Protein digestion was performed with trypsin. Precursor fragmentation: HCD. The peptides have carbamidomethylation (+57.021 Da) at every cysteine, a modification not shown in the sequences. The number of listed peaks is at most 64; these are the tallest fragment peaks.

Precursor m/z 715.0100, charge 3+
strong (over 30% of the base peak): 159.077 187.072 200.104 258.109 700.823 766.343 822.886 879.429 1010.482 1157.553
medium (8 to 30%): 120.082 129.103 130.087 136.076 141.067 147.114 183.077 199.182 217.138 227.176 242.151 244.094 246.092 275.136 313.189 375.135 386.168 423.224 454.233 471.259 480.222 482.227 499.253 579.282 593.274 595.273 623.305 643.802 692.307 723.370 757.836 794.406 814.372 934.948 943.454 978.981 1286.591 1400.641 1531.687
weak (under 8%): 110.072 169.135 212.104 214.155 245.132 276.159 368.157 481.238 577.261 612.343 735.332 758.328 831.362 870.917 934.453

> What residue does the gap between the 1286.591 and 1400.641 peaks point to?
The gap is 114.050, which matches asparagine (N), residue mass 114.043.

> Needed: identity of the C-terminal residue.
Lysine (K)

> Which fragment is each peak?
imm. F = 120.082, y1-18 = 129.103, y1-17 = 130.087, y1 = 147.114, a2 = 159.077, b2 = 187.072, int. LL-28 = 199.182, int. AQ = 200.104, int. QL-28 = 214.155, int. LM-28 = 217.138, int. LL = 227.176, int. QL = 242.151, int. NE = 244.094, int. LM = 245.132, int. MN = 246.092, b3 = 258.109, y2 = 276.159, int. AQL = 313.189, b4-18 = 368.157, int. MNE = 375.135, b4 = 386.168, y3 = 423.224, a5 = 471.259, b5-18 = 481.238, b5-17 = 482.227, b5 = 499.253, y5-18 = 577.261, y10^2 = 579.282, y5 = 595.273, b6 = 612.343, y11^2 = 643.802, y12-17^2 = 692.307, y12^2 = 700.823, y6 = 723.370, y13-17^2 = 757.836, y13^2 = 766.343, y7 = 794.406, y14-17^2 = 814.372, y14^2 = 822.886, y15-17^2 = 870.917, y15^2 = 879.429, y16-18^2 = 934.453, y16-17^2 = 934.948, y16^2 = 943.454, y17^2 = 978.981, y9 = 1010.482, y10 = 1157.553, y11 = 1286.591, y12 = 1400.641, y13 = 1531.687

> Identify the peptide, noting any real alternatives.
GEAQLLMNEFESAKGDFEK
P(correct): 0.99
Next best: nothing close